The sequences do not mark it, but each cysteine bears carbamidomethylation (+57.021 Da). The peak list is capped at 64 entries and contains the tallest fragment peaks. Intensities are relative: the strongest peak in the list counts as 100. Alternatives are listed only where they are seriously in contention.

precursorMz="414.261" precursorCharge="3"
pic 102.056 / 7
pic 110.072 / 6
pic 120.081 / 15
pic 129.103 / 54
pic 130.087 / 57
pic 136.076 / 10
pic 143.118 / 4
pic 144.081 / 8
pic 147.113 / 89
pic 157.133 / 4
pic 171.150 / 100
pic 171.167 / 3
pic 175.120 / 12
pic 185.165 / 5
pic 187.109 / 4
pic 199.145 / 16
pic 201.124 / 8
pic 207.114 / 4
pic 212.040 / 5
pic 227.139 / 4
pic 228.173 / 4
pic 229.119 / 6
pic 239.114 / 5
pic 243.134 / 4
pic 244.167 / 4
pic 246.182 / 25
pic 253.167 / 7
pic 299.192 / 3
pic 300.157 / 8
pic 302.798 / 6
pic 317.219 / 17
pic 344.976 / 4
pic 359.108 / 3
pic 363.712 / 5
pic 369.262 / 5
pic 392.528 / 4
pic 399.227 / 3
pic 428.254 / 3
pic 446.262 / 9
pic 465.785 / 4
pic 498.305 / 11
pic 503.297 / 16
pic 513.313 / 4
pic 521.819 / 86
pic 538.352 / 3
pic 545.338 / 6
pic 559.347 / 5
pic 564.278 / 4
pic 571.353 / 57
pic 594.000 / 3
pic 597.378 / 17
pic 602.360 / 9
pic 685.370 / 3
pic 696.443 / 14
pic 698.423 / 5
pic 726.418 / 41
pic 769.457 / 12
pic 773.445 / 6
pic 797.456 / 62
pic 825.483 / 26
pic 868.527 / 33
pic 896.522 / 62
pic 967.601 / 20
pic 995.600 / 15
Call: VVLRVEVEAVK [0.98]
Modifications: none | Chemical formula: C56H101N15O16 | Calculated monoisotopic mass: 1239.7551 Da
Identified fragments:
pic 102.056 / 7 [immonium E]
pic 110.072 / 6 [?]
pic 120.081 / 15 [?]
pic 129.103 / 54 [y1-H2O]
pic 130.087 / 57 [y1-NH3]
pic 136.076 / 10 [?]
pic 143.118 / 4 [?]
pic 144.081 / 8 [?]
pic 147.113 / 89 [y1]
pic 157.133 / 4 [?]
pic 171.150 / 100 [a2]
pic 171.167 / 3 [?]
pic 175.120 / 12 [?]
pic 185.165 / 5 [?]
pic 187.109 / 4 [?]
pic 199.145 / 16 [b2]
pic 201.124 / 8 [internal-VE-CO]
pic 207.114 / 4 [?]
pic 212.040 / 5 [?]
pic 227.139 / 4 [?]
pic 228.173 / 4 [y2-H2O]
pic 229.119 / 6 [internal-VE]
pic 239.114 / 5 [?]
pic 243.134 / 4 [?]
pic 244.167 / 4 [?]
pic 246.182 / 25 [y2]
pic 253.167 / 7 [?]
pic 299.192 / 3 [?]
pic 300.157 / 8 [internal-VEA]
pic 302.798 / 6 [?]
pic 317.219 / 17 [y3]
pic 344.976 / 4 [?]
pic 359.108 / 3 [?]
pic 363.712 / 5 [?]
pic 369.262 / 5 [internal-VLR]
pic 392.528 / 4 [?]
pic 399.227 / 3 [internal-VEAV]
pic 428.254 / 3 [y4-H2O]
pic 446.262 / 9 [y4]
pic 465.785 / 4 [?]
pic 498.305 / 11 [b9 2+]
pic 503.297 / 16 [?]
pic 513.313 / 4 [?]
pic 521.819 / 86 [y9 2+]
pic 538.352 / 3 [?]
pic 545.338 / 6 [?]
pic 559.347 / 5 [?]
pic 564.278 / 4 [?]
pic 571.353 / 57 [y10 2+]
pic 594.000 / 3 [?]
pic 597.378 / 17 [?]
pic 602.360 / 9 [?]
pic 685.370 / 3 [?]
pic 696.443 / 14 [b6]
pic 698.423 / 5 [?]
pic 726.418 / 41 [?]
pic 769.457 / 12 [?]
pic 773.445 / 6 [y7]
pic 797.456 / 62 [?]
pic 825.483 / 26 [?]
pic 868.527 / 33 [?]
pic 896.522 / 62 [?]
pic 967.601 / 20 [a9]
pic 995.600 / 15 [b9]

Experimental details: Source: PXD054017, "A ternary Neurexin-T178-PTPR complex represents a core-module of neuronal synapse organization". Organisms in this study: Mus musculus and Rattus norvegicus. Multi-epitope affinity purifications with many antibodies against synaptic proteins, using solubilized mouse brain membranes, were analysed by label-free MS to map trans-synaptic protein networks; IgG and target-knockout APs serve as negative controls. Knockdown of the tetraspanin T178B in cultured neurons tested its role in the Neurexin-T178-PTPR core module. The proteins underwent trypsin digestion. The fragmentation method was HCD.